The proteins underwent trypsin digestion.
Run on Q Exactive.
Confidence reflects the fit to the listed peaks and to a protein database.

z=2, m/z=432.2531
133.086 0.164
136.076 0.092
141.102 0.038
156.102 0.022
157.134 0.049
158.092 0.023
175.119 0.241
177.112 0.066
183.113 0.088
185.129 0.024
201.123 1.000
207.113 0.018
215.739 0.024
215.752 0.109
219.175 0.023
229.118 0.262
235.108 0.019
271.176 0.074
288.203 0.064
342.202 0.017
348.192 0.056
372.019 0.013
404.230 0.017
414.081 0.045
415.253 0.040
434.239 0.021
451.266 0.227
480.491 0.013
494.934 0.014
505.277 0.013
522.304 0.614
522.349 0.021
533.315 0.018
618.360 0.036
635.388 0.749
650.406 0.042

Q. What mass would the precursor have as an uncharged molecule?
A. 862.492 Da, calculated as (m/z − 1.00728) × 2.

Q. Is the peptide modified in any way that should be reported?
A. Negative.

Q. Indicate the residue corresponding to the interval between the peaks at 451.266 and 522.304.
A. Difference 71.038, in line with alanine (A) (residue mass 71.037).

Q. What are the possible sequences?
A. DIIAYLR (prob. 98%)

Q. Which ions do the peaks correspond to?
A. 175.119 -> y1+, 288.203 -> y2+, 451.266 -> y3+, 522.304 -> y4+, 635.388 -> y5+, 229.118 -> b2+, 342.202 -> b3+, 158.092 -> y1-NH3+, 271.176 -> y2-NH3+, 434.239 -> y3-NH3+, 505.277 -> y4-NH3+, 618.360 -> y5-NH3+, 201.123 -> a2+, 157.134 -> int. IA-CO, 185.129 -> int. IA, 207.113 -> int. AY-CO, 235.108 -> int. AY, 348.192 -> int. IAY, 136.076 -> immonium Y

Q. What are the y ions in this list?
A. y1, y2, y3, y4 and y5.

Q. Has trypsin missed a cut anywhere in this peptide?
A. It has none.

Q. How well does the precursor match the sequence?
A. Using the theoretical m/z of 432.2529, one obtains an error of +0.5 ppm.